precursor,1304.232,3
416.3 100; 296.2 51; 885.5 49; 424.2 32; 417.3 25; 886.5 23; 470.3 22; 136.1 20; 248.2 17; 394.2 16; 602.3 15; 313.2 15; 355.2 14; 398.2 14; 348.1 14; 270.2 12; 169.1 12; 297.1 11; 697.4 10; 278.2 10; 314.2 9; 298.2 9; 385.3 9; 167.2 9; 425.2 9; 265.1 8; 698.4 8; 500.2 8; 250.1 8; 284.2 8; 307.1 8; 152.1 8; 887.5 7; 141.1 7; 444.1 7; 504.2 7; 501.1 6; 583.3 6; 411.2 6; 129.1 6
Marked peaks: no ion series assigned
Leading candidate: no reliable match
Measured neutral mass: 3909.674 Da

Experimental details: The sample was sourced from Mus musculus. The measurements were made on Orbitrap Fusion Lumos. Fragment masses are of low resolution, good to about 0.5 m/z.